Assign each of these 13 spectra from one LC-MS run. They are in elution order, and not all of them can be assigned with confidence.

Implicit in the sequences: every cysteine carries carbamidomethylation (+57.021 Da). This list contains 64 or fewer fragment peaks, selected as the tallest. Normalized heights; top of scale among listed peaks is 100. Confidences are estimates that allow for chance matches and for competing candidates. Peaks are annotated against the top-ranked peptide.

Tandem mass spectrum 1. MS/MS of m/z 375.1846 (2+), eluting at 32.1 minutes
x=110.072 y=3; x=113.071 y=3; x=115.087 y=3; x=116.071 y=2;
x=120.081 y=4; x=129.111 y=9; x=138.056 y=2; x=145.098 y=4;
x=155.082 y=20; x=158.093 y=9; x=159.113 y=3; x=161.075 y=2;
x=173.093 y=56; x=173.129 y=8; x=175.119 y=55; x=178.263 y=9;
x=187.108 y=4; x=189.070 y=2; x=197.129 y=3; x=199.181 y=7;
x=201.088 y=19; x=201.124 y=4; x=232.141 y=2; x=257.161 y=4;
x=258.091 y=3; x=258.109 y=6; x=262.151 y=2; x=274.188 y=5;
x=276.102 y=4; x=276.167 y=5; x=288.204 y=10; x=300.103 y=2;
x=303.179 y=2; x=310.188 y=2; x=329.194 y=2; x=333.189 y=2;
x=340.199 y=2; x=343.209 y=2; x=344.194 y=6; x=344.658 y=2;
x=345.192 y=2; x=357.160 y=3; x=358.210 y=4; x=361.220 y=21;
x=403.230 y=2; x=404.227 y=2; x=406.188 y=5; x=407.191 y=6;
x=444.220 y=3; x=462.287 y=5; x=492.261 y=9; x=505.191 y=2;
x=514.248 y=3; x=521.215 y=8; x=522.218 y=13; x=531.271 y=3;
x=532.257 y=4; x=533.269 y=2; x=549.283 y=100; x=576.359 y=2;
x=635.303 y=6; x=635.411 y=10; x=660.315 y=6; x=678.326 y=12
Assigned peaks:
175.12 y1
274.19 y2
361.22 y3
492.26 y4
549.28 y5
678.33 y6
201.09 b2
258.11 b3
158.09 y1-NH3
257.16 y2-NH3
343.21 y3-H2O
344.19 y3-NH3
531.27 y5-H2O
532.26 y5-NH3
660.32 y6-H2O
173.09 a2
159.11 int. SV-CO
161.08 int. GM-CO
187.11 int. SV
189.07 int. GM
258.09 int. GMS-H2O
276.10 int. GMS
Possible peptides: {"AEGMSVR": "very high, 99%"}
Calculated monoisotopic mass: 748.3538 Da; Protein's organism: Rhizobium etli; Order not shown by the fragments: none

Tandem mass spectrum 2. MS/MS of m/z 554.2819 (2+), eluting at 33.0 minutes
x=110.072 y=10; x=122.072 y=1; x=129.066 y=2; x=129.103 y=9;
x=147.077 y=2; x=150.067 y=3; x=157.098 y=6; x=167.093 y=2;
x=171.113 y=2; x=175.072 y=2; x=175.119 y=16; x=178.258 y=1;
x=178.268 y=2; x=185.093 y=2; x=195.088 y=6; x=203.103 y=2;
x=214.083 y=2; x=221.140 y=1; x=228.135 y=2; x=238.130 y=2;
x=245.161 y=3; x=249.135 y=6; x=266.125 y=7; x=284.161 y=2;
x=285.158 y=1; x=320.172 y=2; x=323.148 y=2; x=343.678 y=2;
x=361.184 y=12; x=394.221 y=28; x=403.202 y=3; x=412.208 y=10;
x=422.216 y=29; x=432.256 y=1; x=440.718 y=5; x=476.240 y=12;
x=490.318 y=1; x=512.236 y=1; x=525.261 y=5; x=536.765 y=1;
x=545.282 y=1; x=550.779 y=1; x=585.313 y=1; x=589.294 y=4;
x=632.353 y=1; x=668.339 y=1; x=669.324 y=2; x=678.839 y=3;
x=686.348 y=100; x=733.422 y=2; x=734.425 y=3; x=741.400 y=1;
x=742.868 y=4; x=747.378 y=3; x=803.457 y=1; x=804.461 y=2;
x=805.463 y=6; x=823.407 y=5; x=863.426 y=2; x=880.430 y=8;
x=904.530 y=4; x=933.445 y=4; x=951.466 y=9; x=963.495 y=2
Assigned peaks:
175.12 y1
361.18 y3
589.29 y5
686.35 y6
343.68 y6 2+
823.41 y7
412.21 y7 2+
880.43 y8
440.72 y8 2+
951.47 y9
476.24 y9 2+
157.10 b2
228.14 b3
285.16 b4
422.22 b5
632.35 b7
747.38 b8
933.45 b10
668.34 y6-H2O
669.32 y6-NH3
403.20 y7-H2O 2+
129.10 a2
394.22 a5
545.28 p-H2O 2+
129.07 int. AG
167.09 int. GH-CO
171.11 int. VA
195.09 int. GH
266.13 int. AGH
512.24 int. PIDAD
110.07 Imm-H
Possible peptides: {"GVAGHPIDADR": "very high, 99%"}
Calculated monoisotopic mass: 1106.5469 Da; Protein's organism: Rhizobium etli; Order not shown by the fragments: G1-V2, A9-D10

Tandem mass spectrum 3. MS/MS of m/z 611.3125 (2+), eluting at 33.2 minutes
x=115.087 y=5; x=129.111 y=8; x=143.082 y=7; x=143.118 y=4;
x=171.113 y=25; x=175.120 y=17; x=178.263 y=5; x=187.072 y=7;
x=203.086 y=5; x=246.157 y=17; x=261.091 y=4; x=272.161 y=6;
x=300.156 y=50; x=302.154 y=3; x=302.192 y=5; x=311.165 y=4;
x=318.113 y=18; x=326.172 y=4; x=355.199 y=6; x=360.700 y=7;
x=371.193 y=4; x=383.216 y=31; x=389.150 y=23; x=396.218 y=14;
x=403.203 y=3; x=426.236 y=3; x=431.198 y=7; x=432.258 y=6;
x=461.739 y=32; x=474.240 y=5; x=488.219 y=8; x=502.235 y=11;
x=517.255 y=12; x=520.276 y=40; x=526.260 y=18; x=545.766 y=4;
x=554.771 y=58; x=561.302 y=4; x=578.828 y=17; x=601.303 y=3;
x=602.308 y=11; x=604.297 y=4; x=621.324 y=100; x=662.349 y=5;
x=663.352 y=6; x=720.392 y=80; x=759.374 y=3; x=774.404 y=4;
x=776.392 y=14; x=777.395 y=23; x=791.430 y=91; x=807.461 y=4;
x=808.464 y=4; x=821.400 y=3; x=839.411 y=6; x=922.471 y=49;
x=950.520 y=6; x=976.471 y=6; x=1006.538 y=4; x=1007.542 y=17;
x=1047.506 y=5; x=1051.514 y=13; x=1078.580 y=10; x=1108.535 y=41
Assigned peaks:
175.12 y1
246.16 y2
383.22 y3
520.28 y4
621.32 y5
311.17 y5 2+
720.39 y6
360.70 y6 2+
791.43 y7
396.22 y7 2+
922.47 y8
461.74 y8 2+
1051.51 y9
526.26 y9 2+
1108.54 y10
554.77 y10 2+
171.11 b2
300.16 b3
431.20 b4
502.24 b5
601.30 b6
839.41 b8
976.47 b9
1047.51 b10
604.30 y5-NH3
774.40 y7-NH3
517.26 y9-H2O 2+
545.77 y10-H2O 2+
821.40 b8-H2O
143.12 a2
272.16 a3
403.20 a4
474.24 a5
602.31 p-H2O 2+
187.07 int. GE
203.09 int. MA
261.09 int. EM
302.15 int. MAV
318.11 int. GEM
389.15 int. GEMA
Possible peptides: {"IGEMAVTHHAR": "very high, 99%"}
Calculated monoisotopic mass: 1220.6084 Da; Protein's organism: Rhizobium etli; Order not shown by the fragments: none

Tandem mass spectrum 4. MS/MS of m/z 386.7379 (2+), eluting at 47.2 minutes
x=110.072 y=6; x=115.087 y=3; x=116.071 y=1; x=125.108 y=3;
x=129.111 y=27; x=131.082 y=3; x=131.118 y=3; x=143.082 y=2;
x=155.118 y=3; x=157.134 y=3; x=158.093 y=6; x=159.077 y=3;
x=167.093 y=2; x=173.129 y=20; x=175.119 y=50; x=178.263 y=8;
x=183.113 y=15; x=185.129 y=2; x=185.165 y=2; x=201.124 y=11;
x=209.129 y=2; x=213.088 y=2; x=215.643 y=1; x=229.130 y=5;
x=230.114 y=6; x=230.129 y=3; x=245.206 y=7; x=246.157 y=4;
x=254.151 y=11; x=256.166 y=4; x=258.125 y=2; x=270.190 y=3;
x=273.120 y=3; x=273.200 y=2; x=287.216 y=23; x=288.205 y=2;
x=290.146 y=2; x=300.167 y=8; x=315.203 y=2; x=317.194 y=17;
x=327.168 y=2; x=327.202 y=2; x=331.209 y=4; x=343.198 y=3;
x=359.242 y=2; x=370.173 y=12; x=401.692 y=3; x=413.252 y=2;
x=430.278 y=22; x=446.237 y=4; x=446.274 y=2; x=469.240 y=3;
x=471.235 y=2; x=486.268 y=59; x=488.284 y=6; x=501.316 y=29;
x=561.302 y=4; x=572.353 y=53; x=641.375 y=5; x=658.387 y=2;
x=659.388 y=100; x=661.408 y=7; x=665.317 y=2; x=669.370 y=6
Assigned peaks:
175.12 y1
246.16 y2
317.19 y3
430.28 y4
215.64 y4 2+
501.32 y5
572.35 y6
659.39 y7
201.12 b2
343.20 b4
158.09 y1-NH3
229.13 y2-NH3
300.17 y3-NH3
413.25 y4-NH3
641.38 y7-H2O
183.11 b2-H2O
254.15 b3-H2O
173.13 a2
315.20 a4
115.09 int. AA-CO
131.08 int. SA-CO
143.08 int. AA
157.13 int. AI-CO
159.08 int. SA
185.13 int. AI
230.11 int. SAA
256.17 int. AAI
327.20 int. AAIA
Possible peptides: {"LSAAIAAR": "moderate, 75%", "ISAALAAR": "very low, 25%"}

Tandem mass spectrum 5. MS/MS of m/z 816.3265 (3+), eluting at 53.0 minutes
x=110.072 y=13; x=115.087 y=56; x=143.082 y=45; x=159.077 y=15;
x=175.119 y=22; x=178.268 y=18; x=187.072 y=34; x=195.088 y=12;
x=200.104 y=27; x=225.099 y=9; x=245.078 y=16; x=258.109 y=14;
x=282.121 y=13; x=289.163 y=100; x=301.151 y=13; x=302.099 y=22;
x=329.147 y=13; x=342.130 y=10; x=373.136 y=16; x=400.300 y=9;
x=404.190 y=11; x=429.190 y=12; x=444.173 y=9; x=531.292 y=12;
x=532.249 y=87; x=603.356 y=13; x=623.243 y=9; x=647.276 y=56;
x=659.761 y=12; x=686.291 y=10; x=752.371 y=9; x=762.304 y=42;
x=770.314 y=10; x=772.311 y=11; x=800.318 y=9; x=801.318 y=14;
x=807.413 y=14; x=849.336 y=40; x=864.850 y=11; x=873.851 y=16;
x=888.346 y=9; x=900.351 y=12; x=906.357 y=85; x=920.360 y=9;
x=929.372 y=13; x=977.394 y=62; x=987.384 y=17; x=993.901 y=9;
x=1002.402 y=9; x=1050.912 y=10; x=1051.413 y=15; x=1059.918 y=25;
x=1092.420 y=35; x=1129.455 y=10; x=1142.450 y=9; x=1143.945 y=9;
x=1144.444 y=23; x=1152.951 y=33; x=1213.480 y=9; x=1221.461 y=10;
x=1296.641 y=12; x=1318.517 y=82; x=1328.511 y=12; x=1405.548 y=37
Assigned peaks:
175.12 y1
289.16 y2
404.19 y3
532.25 y5
647.28 y6
762.30 y7
849.34 y8
906.36 y9
977.39 y10
1092.42 y11
1221.46 y12
1318.52 y13
659.76 y13 2+
1405.55 y14
800.32 y16 2+
873.85 y17 2+
1002.40 y19 2+
1059.92 y20 2+
1152.95 y22 2+
143.08 b2
200.10 b3
329.15 b4
444.17 b5
1129.46 b11
864.85 y17-H2O 2+
929.37 y18-NH3 2+
1050.91 y20-H2O 2+
1051.41 y20-NH3 2+
1143.95 y22-H2O 2+
1144.44 y22-NH3 2+
888.35 b9-NH3
115.09 a2
301.15 a4
159.08 int. GE-CO
187.07 int. GE
195.09 int. GH
225.10 int. HS
245.08 int. ED
258.11 int. EQ
282.12 int. GHS
302.10 int. GED
342.13 int. PED
373.14 int. DEQ
429.19 int. FGHS
110.07 Imm-H
Possible peptides: {"AAGEDEQFGHSPEDAGSDDGADNR": "very high, 99%"}
Calculated monoisotopic mass: 2445.9541 Da; Protein's organism: Rhizobium etli; Order not shown by the fragments: E6-Q7, G9-H10, G20-A21

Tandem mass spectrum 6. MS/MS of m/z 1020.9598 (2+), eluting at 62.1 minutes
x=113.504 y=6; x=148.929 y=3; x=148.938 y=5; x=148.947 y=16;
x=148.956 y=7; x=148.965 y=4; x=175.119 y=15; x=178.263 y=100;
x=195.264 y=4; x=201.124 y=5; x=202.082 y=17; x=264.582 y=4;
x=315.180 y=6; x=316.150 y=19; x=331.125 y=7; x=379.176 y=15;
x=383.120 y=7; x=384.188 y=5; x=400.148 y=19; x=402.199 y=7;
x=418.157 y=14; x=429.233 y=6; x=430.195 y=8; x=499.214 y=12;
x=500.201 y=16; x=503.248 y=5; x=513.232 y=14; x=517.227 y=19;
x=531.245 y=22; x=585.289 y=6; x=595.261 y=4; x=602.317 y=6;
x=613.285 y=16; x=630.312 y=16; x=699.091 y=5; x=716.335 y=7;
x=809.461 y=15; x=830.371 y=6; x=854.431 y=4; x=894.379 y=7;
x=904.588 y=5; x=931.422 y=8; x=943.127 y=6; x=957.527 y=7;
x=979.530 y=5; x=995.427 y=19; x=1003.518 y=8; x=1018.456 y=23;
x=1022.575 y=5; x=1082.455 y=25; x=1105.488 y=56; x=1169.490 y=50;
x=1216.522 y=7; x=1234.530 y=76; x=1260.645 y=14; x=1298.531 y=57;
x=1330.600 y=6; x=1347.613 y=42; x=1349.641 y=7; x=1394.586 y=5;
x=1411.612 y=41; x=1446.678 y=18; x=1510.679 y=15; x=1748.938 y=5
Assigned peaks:
175.12 y1
379.18 y3
894.38 y8
995.43 y9
1082.46 y10
1169.49 y11
1298.53 y12
1411.61 y13
1510.68 y14
201.12 b2
402.20 b4
531.25 b5
630.31 b6
1446.68 b14
315.18 y3-CH4SO
716.34 y7-CH4SO
830.37 y8-CH4SO
931.42 y9-CH4SO
1018.46 y10-CH4SO
1105.49 y11-CH4SO
1234.53 y12-CH4SO
1347.61 y13-CH4SO
1394.59 y13-NH3
384.19 b4-H2O
513.23 b5-H2O
613.29 b6-NH3
854.43 b8-H2O
503.25 a5
602.32 a6
316.15 int. SEV
331.13 int. NSE
418.16 int. SNSE
429.23 int. SEVI
430.20 int. NSEV
Possible peptides: {"ISNSEVIESSTNANSEGM[Oxidation]R": "very high, 99%"}
Calculated monoisotopic mass: 2039.9066 Da; Protein's organism: Rhizobium etli; Order not shown by the fragments: I1-S2, N3-S4, N12-N14, S15-E16, G17-M18

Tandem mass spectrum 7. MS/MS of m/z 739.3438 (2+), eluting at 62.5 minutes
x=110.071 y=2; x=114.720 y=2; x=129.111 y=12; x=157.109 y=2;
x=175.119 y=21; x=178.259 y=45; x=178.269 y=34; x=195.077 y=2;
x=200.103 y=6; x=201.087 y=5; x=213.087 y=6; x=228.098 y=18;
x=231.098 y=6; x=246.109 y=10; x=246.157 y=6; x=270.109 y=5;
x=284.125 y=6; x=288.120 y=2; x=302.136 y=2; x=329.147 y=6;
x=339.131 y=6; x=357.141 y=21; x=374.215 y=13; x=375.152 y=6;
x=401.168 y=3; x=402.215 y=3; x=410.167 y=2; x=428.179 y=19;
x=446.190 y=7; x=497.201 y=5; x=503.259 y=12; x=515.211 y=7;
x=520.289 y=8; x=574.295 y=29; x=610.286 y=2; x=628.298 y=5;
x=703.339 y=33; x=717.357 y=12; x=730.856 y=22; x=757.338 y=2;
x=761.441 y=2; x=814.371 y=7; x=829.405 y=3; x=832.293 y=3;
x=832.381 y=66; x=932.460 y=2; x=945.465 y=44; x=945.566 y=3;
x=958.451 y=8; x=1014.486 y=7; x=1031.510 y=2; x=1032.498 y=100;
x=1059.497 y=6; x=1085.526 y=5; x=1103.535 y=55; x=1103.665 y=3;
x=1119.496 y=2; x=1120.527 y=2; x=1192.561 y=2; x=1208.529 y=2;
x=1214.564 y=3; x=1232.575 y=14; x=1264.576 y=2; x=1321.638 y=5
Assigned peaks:
175.12 y1
246.16 y2
374.22 y3
503.26 y4
574.30 y5
703.34 y6
832.38 y7
945.47 y8
1032.50 y9
1103.54 y10
1232.58 y11
246.11 b3
375.15 b4
446.19 b5
157.11 y1-H2O
814.37 y7-H2O
1014.49 y9-H2O
1085.53 y10-H2O
1214.56 y11-H2O
228.10 b3-H2O
357.14 b4-H2O
428.18 b5-H2O
515.21 b6-H2O
628.30 b7-H2O
757.34 b8-H2O
200.10 int. QA
201.09 int. EA
213.09 int. TE-H2O
231.10 int. TE
270.11 int. GTE-H2O
284.13 int. TEA-H2O
288.12 int. GTE
302.14 int. TEA
329.15 int. AEQ
Possible peptides: {"SGTEASLEEAEQAR": "very high, 99%"}
Calculated monoisotopic mass: 1476.6692 Da; Protein's organism: Rhizobium etli; Order not shown by the fragments: S1-T3

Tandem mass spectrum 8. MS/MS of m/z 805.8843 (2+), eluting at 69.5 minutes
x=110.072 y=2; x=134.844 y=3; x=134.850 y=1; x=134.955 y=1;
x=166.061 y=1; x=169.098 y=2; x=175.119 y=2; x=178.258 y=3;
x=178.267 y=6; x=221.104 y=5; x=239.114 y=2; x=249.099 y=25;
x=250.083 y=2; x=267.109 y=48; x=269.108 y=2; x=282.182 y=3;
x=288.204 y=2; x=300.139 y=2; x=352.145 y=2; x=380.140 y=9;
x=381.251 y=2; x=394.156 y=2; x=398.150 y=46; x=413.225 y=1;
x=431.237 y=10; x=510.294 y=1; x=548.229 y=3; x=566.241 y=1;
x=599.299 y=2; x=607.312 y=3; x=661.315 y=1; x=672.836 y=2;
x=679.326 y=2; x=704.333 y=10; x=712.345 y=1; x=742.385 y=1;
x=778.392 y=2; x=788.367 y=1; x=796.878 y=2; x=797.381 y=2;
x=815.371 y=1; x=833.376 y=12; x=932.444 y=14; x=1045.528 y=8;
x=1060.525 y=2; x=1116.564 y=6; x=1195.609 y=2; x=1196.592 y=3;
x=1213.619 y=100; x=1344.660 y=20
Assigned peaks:
175.12 y1
431.24 y4
704.33 y7
833.38 y8
932.44 y9
1045.53 y10
1116.56 y11
1213.62 y12
607.31 y12 2+
1344.66 y13
672.84 y13 2+
267.11 b2
398.15 b3
566.24 b5
679.33 b6
778.39 b7
413.23 y4-H2O
815.37 y8-H2O
1195.61 y12-H2O
1196.59 y12-NH3
249.10 b2-H2O
380.14 b3-H2O
548.23 b5-H2O
661.32 b6-H2O
239.11 a2
796.88 p-H2O 2+
169.10 int. PA
269.11 int. HM
282.18 int. PAL
300.14 int. MPA
381.25 int. PALV
510.29 int. PALVE
110.07 Imm-H
797.38 p-H2O 2+ M+1
Possible peptides: {"EHMPALVEGTDQAGR": "very high, 99%"}
Calculated monoisotopic mass: 1609.7519 Da; Protein's organism: Rhizobium etli; Order not shown by the fragments: E1-H2, G9-D11, Q12-G14

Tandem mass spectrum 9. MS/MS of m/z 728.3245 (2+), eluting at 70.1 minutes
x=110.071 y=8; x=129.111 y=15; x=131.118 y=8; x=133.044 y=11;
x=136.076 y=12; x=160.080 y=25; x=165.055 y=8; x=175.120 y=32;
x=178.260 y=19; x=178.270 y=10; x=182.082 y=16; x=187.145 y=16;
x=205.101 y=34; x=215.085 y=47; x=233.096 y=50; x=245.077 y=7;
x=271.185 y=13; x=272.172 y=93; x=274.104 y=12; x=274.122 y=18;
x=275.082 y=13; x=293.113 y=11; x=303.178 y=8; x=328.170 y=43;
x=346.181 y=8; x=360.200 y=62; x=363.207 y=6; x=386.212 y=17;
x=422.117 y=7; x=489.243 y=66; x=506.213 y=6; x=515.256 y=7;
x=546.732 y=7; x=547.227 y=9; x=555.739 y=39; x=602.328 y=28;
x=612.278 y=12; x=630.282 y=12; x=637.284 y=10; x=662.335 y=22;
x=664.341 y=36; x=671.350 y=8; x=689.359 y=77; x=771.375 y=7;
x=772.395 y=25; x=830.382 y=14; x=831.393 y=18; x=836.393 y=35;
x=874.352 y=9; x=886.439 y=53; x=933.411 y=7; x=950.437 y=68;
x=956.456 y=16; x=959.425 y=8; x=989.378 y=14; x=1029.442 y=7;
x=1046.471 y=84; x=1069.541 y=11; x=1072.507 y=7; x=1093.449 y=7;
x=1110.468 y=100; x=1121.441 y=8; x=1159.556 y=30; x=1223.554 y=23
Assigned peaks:
175.12 y1
303.18 y3
360.20 y4
489.24 y5
602.33 y6
689.36 y7
836.39 y8
950.44 y9
1110.47 y10
555.74 y10 2+
1223.55 y11
612.28 y11 2+
233.10 b2
346.18 b3
506.21 b4
671.35 y7-H2O
772.40 y8-CH4SO
886.44 y9-CH4SO
933.41 y9-NH3
1046.47 y10-CH4SO
1093.45 y10-NH3
546.73 y10-H2O 2+
547.23 y10-NH3 2+
1159.56 y11-CH4SO
215.09 b2-H2O
328.17 b3-H2O
205.10 a2
274.12 int. IC
275.08 int. CN
422.12 int. CNM[Oxidation]
133.04 Imm-C(cam)
Possible peptides: {"MTICNM[Oxidation]SIEGGAR": "very high, 99%"}
Calculated monoisotopic mass: 1454.6316 Da; Protein's organism: Rhizobium etli; Order not shown by the fragments: M1-T2, G11-A12

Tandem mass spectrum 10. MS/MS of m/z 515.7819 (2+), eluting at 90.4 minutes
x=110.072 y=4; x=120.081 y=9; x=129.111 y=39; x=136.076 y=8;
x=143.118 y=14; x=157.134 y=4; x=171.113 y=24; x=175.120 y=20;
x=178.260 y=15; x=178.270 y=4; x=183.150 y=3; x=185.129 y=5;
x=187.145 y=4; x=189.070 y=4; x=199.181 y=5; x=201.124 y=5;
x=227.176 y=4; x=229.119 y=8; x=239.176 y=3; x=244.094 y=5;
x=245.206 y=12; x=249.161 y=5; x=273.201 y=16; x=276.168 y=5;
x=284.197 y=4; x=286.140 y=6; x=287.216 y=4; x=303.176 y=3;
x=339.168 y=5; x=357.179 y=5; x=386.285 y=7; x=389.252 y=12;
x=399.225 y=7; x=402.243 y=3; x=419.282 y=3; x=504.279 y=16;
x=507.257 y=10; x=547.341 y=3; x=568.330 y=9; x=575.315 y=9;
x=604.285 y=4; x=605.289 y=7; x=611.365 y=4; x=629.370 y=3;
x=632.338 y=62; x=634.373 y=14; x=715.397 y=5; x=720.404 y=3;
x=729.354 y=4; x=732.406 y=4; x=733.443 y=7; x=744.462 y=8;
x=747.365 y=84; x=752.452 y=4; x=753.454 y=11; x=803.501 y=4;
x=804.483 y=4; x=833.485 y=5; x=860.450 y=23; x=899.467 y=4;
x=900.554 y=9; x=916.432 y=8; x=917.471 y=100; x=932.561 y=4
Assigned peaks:
175.12 y1
276.17 y2
389.25 y3
504.28 y4
575.32 y5
632.34 y6
747.37 y7
860.45 y8
917.47 y9
171.11 b2
284.20 b3
399.23 b4
729.35 y7-H2O
899.47 y9-H2O
143.12 a2
201.12 int. LD-CO
229.12 int. LD
244.09 int. DGA
286.14 int. GLD
357.18 int. LDGA
Possible peptides: {"IGLDGADITR": "very high, 99%"}
Calculated monoisotopic mass: 1029.5455 Da; Protein's organism: Rhizobium etli; Order not shown by the fragments: none

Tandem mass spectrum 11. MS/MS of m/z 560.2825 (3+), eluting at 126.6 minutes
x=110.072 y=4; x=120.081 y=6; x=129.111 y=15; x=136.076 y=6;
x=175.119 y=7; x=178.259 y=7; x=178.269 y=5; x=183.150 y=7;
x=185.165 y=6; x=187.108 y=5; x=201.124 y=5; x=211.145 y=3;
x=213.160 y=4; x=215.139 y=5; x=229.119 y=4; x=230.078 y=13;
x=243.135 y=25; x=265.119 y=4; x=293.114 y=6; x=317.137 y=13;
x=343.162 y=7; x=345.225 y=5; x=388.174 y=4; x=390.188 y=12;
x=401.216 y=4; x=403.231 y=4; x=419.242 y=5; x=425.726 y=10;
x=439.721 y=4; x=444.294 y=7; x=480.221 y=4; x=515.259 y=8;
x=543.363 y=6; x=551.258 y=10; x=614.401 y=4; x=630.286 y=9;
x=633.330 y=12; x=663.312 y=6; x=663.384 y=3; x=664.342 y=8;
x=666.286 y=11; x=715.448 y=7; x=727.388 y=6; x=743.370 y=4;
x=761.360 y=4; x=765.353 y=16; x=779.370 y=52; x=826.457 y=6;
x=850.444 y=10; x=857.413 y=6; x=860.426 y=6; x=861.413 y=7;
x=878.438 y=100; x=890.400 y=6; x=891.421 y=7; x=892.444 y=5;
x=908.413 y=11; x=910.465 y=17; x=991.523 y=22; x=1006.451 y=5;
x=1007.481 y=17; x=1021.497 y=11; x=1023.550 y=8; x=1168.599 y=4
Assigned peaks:
175.12 y1
401.22 y3
515.26 y4
630.29 y5
743.37 y6
857.41 y7
1168.60 y10
633.33 y11 2+
230.08 b2
343.16 b3
Possible peptides: {"DNIAPPTLNLDNPER": "high, 90%"}
Calculated monoisotopic mass: 1677.8322 Da; Protein's organism: Rhizobium etli; Order not shown by the fragments: D1-N2, P6-L8, P13-E14

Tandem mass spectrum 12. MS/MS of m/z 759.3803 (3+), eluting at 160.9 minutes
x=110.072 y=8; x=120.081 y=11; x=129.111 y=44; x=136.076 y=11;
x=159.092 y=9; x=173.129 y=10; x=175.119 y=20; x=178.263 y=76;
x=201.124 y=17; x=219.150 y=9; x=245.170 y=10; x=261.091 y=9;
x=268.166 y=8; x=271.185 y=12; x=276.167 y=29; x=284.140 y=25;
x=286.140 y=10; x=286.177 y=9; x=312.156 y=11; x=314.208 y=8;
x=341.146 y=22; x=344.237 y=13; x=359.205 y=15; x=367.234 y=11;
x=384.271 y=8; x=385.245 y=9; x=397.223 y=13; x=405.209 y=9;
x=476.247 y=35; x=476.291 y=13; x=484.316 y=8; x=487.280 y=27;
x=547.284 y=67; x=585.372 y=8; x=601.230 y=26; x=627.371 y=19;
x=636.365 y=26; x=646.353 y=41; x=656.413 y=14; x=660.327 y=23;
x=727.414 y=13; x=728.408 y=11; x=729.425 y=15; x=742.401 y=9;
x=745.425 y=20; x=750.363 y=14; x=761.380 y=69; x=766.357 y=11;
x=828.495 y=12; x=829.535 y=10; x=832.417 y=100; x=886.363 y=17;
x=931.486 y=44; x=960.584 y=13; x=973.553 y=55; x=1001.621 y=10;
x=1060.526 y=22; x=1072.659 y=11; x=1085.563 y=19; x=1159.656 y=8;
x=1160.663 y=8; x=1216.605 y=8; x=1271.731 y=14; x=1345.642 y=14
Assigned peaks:
175.12 y1
276.17 y2
405.21 y3
476.25 y4
547.28 y5
646.35 y6
761.38 y7
832.42 y8
931.49 y9
1060.53 y10
766.36 y15 2+
286.18 b3
385.25 b4
484.32 b5
745.43 b7
1085.56 b11
1216.61 b12
1345.64 b13
268.17 b3-H2O
367.23 b4-H2O
727.41 b7-H2O
173.13 int. TV-CO
201.12 int. TV
261.09 int. ME
286.14 int. VAD
341.15 int. PAGD
601.23 int. PAGDME
120.08 Imm-F
Possible peptides: {"IATVVNFPAGDMEVADVAAETR": "very high, 99%"}
Calculated monoisotopic mass: 2275.1154 Da; Protein's organism: Rhizobium etli; Order not shown by the fragments: I1-T3, N6-F7, P8-D11

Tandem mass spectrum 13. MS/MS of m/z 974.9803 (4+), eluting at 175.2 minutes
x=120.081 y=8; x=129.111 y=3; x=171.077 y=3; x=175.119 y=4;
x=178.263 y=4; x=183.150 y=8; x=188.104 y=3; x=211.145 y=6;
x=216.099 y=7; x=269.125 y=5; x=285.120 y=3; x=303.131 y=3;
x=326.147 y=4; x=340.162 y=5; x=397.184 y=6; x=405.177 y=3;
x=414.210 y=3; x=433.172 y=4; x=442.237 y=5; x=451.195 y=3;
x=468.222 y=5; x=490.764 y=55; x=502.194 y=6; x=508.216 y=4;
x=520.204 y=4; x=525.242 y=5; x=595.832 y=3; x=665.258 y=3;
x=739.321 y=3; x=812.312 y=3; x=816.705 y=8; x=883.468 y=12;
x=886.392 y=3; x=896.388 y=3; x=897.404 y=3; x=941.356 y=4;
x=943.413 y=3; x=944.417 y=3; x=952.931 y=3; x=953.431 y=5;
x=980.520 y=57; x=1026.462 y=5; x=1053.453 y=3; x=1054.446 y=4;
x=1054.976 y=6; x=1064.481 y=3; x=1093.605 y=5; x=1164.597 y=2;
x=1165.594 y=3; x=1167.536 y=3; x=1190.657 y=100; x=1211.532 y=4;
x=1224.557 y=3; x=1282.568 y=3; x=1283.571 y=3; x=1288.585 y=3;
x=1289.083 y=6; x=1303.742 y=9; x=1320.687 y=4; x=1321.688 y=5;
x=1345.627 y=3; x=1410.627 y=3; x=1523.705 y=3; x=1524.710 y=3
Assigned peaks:
175.12 y1
883.47 y7
442.24 y7 2+
980.52 y8
490.76 y8 2+
1093.61 y9
1190.66 y10
595.83 y10 2+
1303.74 y11
216.10 b2
303.13 b3
285.12 b3-H2O
433.17 b4-NH3
520.20 b5-NH3
812.31 b7-NH3
941.36 b8-NH3
1053.45 b9-H2O
1054.45 b9-NH3
896.39 b16-H2O 2+
952.93 b17-H2O 2+
953.43 b17-NH3 2+
1026.46 b18-H2O 2+
1054.98 b19-H2O 2+
1224.56 b23-H2O 2+
1288.59 b24-H2O 2+
1289.08 b24-NH3 2+
1345.63 b25-NH3 2+
188.10 a2
183.15 int. LP-CO
211.15 int. LP
269.13 int. PGN
326.15 int. GPGN
340.16 int. PGNA
468.22 int. PGNAQ
120.08 Imm-F
Possible peptides: {"QSSFSYEELIACAHGELFGPGNAQLPLPPMLMVHR": "high, 90%"}
Calculated monoisotopic mass: 3895.8848 Da; Protein's organism: Rhizobium etli; Order not shown by the fragments: Q1-S2, F4-Q24, P29-H34

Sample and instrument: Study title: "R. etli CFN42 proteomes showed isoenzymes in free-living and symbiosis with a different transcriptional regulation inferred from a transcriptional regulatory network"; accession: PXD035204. Species of origin: Rhizobium etli CFN 42. Recorded for this sample: strain: CFN42; material: free-living cells; setting: free-living culture; time: 6 h growth; medium: minimal medium with ammonium chloride and succinate. Protein cleavage by trypsin. Fragmentation was carried out by HCD, with LTQ as the instrument.